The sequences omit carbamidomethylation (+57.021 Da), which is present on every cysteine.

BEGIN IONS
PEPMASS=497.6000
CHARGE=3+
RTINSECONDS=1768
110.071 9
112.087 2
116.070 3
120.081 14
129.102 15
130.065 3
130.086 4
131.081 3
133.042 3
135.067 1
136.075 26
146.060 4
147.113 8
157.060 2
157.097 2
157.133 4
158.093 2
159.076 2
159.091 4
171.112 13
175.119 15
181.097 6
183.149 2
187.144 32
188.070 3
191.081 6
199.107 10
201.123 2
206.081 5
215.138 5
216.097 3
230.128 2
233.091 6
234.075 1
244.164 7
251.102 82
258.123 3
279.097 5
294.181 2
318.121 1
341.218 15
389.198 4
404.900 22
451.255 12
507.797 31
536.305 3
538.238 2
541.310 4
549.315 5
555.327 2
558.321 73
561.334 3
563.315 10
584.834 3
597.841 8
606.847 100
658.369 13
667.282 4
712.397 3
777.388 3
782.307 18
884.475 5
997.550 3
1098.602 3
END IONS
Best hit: N[Deamidated]YPTISRPLICR
Confidence: very high
Also possible: none in contention
PTMs: deamidation on N1; Chemical formula: C65H107N19O19S; Matched intensity: 71%; Backbone bonds with an ion: 6 of 11; Taxon: Homo sapiens; Stretches of unproven order: N1-Y2, S6-R7, P8-C11
Peak identities: 606.847 -> y10++, 251.102 -> a2, 558.321 -> y9++, 187.144 -> int TI-CO, 507.797 -> y8++, 136.075 -> immonium Y, 404.900 -> y10+++, 175.119 -> y1, 658.369 -> y5, 171.112 -> int PT-CO, 451.255 -> y7++, 199.107 -> int PT, 597.841 -> y10-H2O++, 181.097 -> int PT-H2O, 215.138 -> int TI, 884.475 -> y7-NH3, 549.315 -> y9-H2O++, 279.097 -> b2, 1098.602 -> y9-NH3, 133.042 -> immonium C(cam), 158.093 -> y1-NH3, 555.327 -> int PTISR, 112.087 -> immonium R-NH3, 201.123 -> int IS, 318.121 -> y2-NH3

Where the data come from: Source species: Homo sapiens. The sample: material: urine; clinical group: healthy; extract: protein fraction (ultrafiltration retentate, digested); fraction: fraction 6; method: LC-MS/MS, Q Exactive. Method used for fragmentation: HCD.